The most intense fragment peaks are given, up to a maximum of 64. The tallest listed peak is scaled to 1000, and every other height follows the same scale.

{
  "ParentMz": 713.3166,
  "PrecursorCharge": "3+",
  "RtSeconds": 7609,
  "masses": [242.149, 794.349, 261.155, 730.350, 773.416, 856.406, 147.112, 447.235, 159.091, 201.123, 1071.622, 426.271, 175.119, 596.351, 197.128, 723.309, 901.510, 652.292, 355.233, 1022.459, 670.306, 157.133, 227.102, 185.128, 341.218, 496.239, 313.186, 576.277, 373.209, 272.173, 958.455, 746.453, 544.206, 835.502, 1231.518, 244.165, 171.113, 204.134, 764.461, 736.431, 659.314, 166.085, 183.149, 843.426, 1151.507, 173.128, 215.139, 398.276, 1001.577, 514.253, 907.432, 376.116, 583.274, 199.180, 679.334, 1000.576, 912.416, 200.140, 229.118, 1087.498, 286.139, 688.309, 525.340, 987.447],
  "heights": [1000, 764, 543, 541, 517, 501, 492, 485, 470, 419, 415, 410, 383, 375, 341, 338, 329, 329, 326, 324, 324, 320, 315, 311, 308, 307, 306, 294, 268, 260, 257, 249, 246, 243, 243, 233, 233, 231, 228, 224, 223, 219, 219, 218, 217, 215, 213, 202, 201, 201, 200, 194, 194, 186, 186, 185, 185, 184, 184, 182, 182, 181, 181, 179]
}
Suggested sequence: SPESLSSPAMEDLAM[Oxidation]EWGGK
Assignment confidence: very high
Other candidates: none in contention
Mods: oxidation on M15
Formula: C90H140N22O34S2
Precursor mass error: -3.0 ppm
Backbone bonds with an ion: 13 of 19
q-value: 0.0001
Source protein: Microtubule-associated protein 1A (Map1a, Q9QYR6)
Species: Mus musculus
Precursor neutral mass: 2136.928 Da
Order not shown by the fragments: S1-L5, P8-A9
Peak identities:
- y1, 147.112
- y2, 204.134
- y3, 261.155
- y4, 447.235
- y5, 576.277
- y6, 723.309
- y7, 794.349
- y8, 907.432
- y9, 1022.459
- y10, 1151.507
- b5, 514.253
- b7, 688.309
- b9, 856.406
- b10, 987.447
- b12, 1231.518
- y6-64, 659.314
- y7-64, 730.350
- y9-64, 958.455
- y10-64, 1087.498
- b5-18, 496.239
- b6-18, 583.274
- b7-18, 670.306
- a3, 286.139
- int(MED), 376.116
- int(PAMED), 544.206
- Imm-W, 159.091

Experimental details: The sample comes from Mus musculus. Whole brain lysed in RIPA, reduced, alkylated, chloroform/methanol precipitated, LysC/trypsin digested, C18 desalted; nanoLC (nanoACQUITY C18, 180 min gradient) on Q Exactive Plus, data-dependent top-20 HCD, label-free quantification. The sample: material: whole brain; genotype: microglia-specific Grb2 knockout (Cx3cr1-Cre Grb2 fl/fl); health: hydrocephalus. The proteins had been digested by trypsin. Precursors were fragmented using HCD; instrument: Q Exactive Plus.